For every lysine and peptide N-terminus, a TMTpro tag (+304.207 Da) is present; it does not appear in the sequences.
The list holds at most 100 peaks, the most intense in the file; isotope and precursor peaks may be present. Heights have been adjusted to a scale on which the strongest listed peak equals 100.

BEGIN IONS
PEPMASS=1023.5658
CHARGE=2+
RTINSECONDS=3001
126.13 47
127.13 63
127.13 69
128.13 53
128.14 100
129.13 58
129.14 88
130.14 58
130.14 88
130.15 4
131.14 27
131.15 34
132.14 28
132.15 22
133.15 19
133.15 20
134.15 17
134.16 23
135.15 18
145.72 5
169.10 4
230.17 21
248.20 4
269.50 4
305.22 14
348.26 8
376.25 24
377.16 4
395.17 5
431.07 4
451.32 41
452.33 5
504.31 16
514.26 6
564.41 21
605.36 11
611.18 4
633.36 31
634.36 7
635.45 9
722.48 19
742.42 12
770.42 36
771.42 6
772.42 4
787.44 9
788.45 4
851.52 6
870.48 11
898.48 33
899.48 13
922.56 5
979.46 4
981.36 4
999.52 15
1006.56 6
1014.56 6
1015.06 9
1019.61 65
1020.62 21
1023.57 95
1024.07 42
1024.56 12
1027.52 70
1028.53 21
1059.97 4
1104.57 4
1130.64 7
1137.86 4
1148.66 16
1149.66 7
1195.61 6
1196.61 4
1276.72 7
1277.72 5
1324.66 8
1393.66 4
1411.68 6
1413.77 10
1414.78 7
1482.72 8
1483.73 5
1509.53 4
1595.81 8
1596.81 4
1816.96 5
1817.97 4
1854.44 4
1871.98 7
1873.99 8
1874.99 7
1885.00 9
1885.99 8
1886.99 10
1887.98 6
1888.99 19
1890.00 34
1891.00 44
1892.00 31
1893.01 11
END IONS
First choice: AQEHQEPAESALK
Confidence: 99%
Alternative assignments: none
Chemical formula: C76[13C]14H146N20[15N]4O29; Mass error: +6.4 ppm; Explained intensity: 85%; Protein: Ubiquinone biosynthesis O-methyltransferase, mitochondrial (Coq3, Q8BMS4); Taxon: Mus musculus; Neutral mass: 2045.117 Da; Stretches of unproven order: none
Matched peaks: tag reporter = 126.13, tag reporter = 127.13, tag reporter = 127.13, tag reporter = 128.13, tag reporter = 128.14, tag reporter = 129.13, tag reporter = 129.14, tag reporter = 130.14, tag reporter = 130.14, tag reporter = 130.15, tag reporter = 131.14, tag reporter = 131.15, tag reporter = 132.14, tag reporter = 132.15, tag reporter = 133.15, tag reporter = 133.15, tag reporter = 134.15, tag reporter = 134.16, tag reporter = 135.15, PA internal = 169.10, cleaved tag = 305.22, a1 = 348.26, b1 = 376.25, QEH-18 internal = 377.16, QEH internal = 395.17, y1 = 451.32, y1+i = 452.33, b2 = 504.31, b6(2+) = 514.26, y2 = 564.41, a3 = 605.36, b3 = 633.36, b3+i = 634.36, y3 = 635.45, y4 = 722.48, a4 = 742.42, b4 = 770.42, b4+i = 771.42, b4+2i = 772.42, y5 = 851.52, a5 = 870.48, b5 = 898.48, b5+i = 899.48, y6 = 922.56, a6 = 999.52, p-18(2+) = 1014.56, p-17(2+) = 1015.06, y7 = 1019.61, y7+i = 1020.62, p(2+) = 1023.57, p(2+)+i = 1024.07, p(2+)+2i = 1024.56, b6 = 1027.52, b6+i = 1028.53, y8-18 = 1130.64, y8 = 1148.66, y8+i = 1149.66, b8 = 1195.61, b8+i = 1196.61, y9 = 1276.72, y9+i = 1277.72, b9 = 1324.66, b10 = 1411.68, y10 = 1413.77, y10+i = 1414.78, b11 = 1482.72, b11+i = 1483.73, b12 = 1595.81, b12+i = 1596.81

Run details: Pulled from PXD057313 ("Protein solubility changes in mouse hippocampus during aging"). The sample was obtained from Mus musculus. The study examines how protein solubility changes in the mouse hippocampus during aging, profiling soluble and insoluble protein fractions. Samples from different ages and fractions were labelled with 18-plex TMT, pooled, and fractionated by basic pH reverse phase chromatography, so each run holds all conditions. Experimental condition: run type: fraction series; material: hippocampus; fraction: 27. Digestion of the proteins employed trypsin. Data were collected with HCD fragmentation on Orbitrap Exploris 480.